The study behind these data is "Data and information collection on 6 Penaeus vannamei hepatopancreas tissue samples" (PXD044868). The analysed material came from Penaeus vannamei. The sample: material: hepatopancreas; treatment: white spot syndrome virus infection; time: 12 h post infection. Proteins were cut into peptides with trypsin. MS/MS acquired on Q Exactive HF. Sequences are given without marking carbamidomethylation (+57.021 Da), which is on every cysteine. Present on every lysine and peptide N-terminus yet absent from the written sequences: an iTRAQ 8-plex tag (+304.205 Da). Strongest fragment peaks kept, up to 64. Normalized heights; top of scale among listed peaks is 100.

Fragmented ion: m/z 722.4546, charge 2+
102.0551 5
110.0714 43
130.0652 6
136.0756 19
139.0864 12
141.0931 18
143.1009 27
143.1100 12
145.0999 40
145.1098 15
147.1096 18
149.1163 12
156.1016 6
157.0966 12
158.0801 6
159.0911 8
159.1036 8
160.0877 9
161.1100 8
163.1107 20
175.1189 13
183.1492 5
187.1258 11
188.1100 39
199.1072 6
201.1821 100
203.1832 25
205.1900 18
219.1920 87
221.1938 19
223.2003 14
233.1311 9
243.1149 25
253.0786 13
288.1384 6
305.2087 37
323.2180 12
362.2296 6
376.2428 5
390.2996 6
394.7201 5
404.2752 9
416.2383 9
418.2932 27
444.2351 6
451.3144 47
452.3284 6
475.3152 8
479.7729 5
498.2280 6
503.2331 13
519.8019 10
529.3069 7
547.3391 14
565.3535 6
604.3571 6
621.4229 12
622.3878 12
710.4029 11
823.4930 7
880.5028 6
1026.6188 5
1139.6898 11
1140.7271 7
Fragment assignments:
m/z 102.0551: imm. E
m/z 136.0756: imm. Y
m/z 390.2996: a1
m/z 418.2932: b1
m/z 451.3144: y1
m/z 547.3391: b2
m/z 621.4229: y3
m/z 710.4029: b3
m/z 823.4930: b4
m/z 880.5028: b5
m/z 1026.6188: y6
Candidate peptides:
* IEYIGLK: 95%
Calculated monoisotopic mass: 1442.8958 Da
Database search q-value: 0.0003
Neutral mass: 1442.895 Da